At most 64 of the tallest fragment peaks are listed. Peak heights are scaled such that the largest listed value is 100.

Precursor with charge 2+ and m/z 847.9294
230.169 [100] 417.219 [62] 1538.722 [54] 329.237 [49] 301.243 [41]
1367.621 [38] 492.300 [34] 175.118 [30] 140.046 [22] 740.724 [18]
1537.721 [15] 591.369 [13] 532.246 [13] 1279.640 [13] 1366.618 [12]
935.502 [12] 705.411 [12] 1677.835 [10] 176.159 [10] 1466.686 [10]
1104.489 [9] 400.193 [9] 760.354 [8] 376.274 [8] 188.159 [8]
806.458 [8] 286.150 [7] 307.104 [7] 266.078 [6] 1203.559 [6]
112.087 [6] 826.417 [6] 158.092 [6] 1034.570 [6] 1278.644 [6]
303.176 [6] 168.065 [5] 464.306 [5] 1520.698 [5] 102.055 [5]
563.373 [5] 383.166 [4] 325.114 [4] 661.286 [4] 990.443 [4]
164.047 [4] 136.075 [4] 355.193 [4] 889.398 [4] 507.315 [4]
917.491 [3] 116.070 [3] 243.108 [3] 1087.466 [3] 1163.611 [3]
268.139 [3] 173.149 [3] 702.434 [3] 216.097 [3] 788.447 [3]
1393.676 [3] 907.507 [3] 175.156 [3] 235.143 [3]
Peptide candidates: {"(tmt)-VYVNTEVEDNQR": 0.99}
Modifications: a TMT 6/10/11-plex tag on the N-terminus
Formula: C69[13C]4H116N19[15N]O26
Calculated monoisotopic mass: 1693.8474 Da
Precursor error: -1.9 ppm
Share of listed intensity explained: 65%
Neutral mass: 1693.844 Da
Termini: one end was not made by the enzyme
What each peak is: 102.055 [E immonium]; 112.087 [R-NH3 immonium]; 136.075 [Y immonium]; 158.092 [y1-NH3]; 175.118 [y1]; 216.097 [internal NT]; 230.169 [cleaved tag]; 243.108 [internal NQ]; 286.150 [y2-NH3]; 301.243 [a1]; 303.176 [y2]; 329.237 [b1]; 400.193 [y3-NH3]; 417.219 [y3]; 464.306 [a2]; 492.300 [b2]; 532.246 [y4]; 563.373 [a3]; 591.369 [b3]; 661.286 [y5]; 705.411 [b4]; 760.354 [y6]; 788.447 [b5-H2O]; 806.458 [b5]; 889.398 [y7]; 907.507 [a6]; 917.491 [b6-H2O]; 935.502 [b6]; 990.443 [y8]; 1034.570 [b7]; 1087.466 [y9-NH3]; 1104.489 [y9]; 1163.611 [b8]; 1203.559 [y10]; 1278.644 [b9]; 1366.618 [y11]

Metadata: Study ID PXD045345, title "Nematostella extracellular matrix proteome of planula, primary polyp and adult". The sample comes from Nematostella vectensis. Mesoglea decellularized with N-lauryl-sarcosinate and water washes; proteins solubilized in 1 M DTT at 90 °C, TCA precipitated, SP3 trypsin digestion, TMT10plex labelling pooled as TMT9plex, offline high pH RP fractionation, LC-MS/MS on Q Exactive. Conditions of this sample: material: decellularized mesoglea (extracellular matrix). Cleaved with trypsin. Mass spectrometer used: Q Exactive.